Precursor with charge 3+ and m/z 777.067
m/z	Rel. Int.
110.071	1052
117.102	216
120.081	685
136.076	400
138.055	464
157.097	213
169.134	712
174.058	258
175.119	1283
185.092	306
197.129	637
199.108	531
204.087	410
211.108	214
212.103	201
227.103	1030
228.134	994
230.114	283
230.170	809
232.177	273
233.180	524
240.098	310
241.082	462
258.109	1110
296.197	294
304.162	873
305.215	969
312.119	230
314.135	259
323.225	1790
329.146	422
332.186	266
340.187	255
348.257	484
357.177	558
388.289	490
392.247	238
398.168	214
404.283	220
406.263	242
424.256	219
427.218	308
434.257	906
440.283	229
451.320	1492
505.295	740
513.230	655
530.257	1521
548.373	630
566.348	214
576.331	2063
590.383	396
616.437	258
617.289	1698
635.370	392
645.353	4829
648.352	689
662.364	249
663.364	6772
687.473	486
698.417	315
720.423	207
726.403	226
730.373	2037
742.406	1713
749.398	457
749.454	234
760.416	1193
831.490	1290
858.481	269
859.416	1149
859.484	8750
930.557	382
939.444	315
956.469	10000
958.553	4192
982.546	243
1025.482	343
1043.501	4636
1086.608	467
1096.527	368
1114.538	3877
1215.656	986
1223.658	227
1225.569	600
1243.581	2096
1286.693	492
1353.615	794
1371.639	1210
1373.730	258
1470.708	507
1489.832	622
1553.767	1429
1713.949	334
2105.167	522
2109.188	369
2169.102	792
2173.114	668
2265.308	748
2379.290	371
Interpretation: [TMTpro]-EAASPVVQEASPELSPEER
Posterior probability: 99%
Modified residues: a TMTpro tag on the N-terminus
Chemical formula: C93[13C]7H162N24[15N]2O37
Theoretical neutral mass: 2328.1770 Da
Share of listed intensity explained: 77%
Bond coverage: 17 of 18
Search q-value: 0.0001
Species: Rattus norvegicus
Peak labels:
- SP-CO internal, 157.097
- PV-CO internal, 169.134
- y1, 175.119
- SP internal, 185.092
- PV internal, 197.129
- PE-CO internal, 199.108
- AAS-H2O internal, 212.103
- PE internal, 227.103
- VQ internal, 228.134
- AAS internal, 230.114
- QE-H2O internal, 240.098
- QE internal, 258.109
- PVV internal, 296.197
- y2, 304.162
- cleaved tag, 305.215
- SPE internal, 314.135
- QEA internal, 329.146
- PEL internal, 340.187
- y6-NH3++, 357.177
- a1, 406.263
- PVVQ internal, 424.256
- SPEL internal, 427.218
- b1, 434.257
- b2, 505.295
- y4-NH3, 513.230
- y4, 530.257
- b3, 576.331
- y5, 617.289
- a4, 635.370
- b4-H2O, 645.353
- b4, 663.364
- y6, 730.373
- b5-H2O, 742.406
- b5, 760.416
- a6, 831.490
- y7, 859.416
- b6, 859.484
- a7, 930.557
- y8-NH3, 939.444
- y8, 956.469
- b7, 958.553
- y9-H2O, 1025.482
- y9, 1043.501
- b8, 1086.608
- y10-H2O, 1096.527
- y10, 1114.538
- b9, 1215.656
- y11-H2O, 1225.569
- y11, 1243.581
- b10, 1286.693
- y12, 1371.639
- b11, 1373.730
- y13, 1470.708

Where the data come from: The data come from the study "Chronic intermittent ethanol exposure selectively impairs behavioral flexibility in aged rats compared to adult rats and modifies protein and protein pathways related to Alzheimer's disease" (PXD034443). Organism: Rattus norvegicus. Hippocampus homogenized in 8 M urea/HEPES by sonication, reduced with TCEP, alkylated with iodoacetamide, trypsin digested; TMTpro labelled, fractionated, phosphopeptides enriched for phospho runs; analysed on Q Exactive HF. Sample details: material: hippocampus; time: aged (70 weeks old at start); tmt mix: ethanol gavage and water gavage rats; fraction: 3. Cleavage enzyme: trypsin. The data come from Q Exactive HF.